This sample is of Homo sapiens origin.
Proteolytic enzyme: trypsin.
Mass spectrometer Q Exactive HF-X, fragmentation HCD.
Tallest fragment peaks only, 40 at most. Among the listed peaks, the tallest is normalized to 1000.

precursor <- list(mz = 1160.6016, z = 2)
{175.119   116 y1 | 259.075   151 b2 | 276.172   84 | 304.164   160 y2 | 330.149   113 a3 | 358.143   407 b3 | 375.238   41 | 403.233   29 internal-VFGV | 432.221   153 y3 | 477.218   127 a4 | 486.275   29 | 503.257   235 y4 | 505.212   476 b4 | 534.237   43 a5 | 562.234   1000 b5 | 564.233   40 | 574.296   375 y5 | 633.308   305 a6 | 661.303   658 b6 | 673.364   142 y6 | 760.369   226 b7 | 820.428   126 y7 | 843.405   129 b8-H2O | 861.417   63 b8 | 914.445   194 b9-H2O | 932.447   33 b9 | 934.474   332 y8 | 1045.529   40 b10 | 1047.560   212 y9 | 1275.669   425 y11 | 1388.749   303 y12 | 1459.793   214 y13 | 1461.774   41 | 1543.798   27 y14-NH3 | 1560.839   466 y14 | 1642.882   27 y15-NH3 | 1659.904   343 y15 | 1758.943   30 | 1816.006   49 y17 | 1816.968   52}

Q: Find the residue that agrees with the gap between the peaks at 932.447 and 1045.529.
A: The residue matching the gap of 113.082 is leucine or isoleucine (L/I), residue mass 113.084.

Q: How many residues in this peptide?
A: Number of residues: 21.

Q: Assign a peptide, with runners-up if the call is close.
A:
1. (pyro)-QM(ox)VFGVVTAIDLLNFVAAQER (confidence 99%)

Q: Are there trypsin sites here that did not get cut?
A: Zero.

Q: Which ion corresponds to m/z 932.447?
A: At m/z 932.447: b9, corresponding to the first 9 residues (QMVFGVVTA), charge 1+.

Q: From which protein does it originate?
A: Cystathionine beta-synthase (CBS, P35520), residues 528 to 548.